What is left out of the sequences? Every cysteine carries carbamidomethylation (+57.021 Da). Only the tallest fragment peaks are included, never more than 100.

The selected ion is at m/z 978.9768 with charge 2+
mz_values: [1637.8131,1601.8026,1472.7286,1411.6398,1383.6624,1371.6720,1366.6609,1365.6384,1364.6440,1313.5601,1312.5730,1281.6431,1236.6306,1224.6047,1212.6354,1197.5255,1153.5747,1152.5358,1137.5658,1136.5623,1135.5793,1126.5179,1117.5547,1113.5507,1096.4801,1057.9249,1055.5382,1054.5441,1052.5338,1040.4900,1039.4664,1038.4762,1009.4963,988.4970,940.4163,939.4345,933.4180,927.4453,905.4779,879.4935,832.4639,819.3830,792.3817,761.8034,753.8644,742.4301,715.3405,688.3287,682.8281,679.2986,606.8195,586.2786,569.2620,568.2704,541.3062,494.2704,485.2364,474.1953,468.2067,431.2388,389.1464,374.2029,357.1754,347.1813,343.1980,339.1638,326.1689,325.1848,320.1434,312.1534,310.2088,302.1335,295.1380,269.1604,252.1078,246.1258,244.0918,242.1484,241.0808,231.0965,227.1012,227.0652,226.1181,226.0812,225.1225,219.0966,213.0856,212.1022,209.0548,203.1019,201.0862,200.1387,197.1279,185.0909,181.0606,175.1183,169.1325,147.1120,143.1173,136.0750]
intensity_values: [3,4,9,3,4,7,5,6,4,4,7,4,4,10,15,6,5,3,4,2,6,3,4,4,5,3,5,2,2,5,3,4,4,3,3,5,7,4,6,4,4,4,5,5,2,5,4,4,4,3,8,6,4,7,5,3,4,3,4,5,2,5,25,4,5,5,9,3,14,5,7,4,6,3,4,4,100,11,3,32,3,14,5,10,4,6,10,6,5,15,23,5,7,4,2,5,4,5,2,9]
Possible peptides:
- DQLQTFSEEHPVLLTEA	0.99
Formula: C86H133N21O31; Calculated monoisotopic mass: 1955.9476 Da; Mass error: -4.4 ppm; Share of listed intensity explained: 57%; Backbone bonds with an ion: 12 of 16; Order not shown by the fragments: D1-Q2, E16-A17
Annotation: 219.0966 is y2 +EA; 320.1434 is y3 +T; 742.4301 is y7; 879.4935 is y8 +H; 1137.5658 is y10 +EE; 1224.6047 is y11 +S; 1371.6720 is y12 +F; 1472.7286 is y13 +T; 244.0918 is b2 +DQ; 357.1754 is b3 +L; 485.2364 is b4 +Q; 586.2786 is b5 +T; 1312.5730 is b11; 1411.6398 is b12 +V; 1637.8131 is b14 +LL; 201.0862 is y2-18; 302.1335 is y3-18; 431.2388 is y8-18^2; 792.3817 is y14-17^2; 226.0812 is b2-18; 227.0652 is b2-17; 339.1638 is b3-18; 468.2067 is b4-17; 568.2704 is b5-18; 715.3405 is b6-18; 753.8644 is b13-18^2; 169.1325 is int(PV-28); 197.1279 is int(PV); 203.1019 is int(TE-28); 213.0856 is int(TE-18); 231.0965 is int(TE); 242.1484 is int(QL); 310.2088 is int(PVL); 325.1848 is int(LQT-18); 343.1980 is int(LQT)

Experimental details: The origin of the sample is Homo sapiens. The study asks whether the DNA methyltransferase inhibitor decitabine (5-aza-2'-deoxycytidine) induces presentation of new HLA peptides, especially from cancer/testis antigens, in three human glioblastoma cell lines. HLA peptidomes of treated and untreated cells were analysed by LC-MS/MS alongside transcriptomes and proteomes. Sample details: material: glioblastoma cell line cells. Precursor fragmentation: HCD.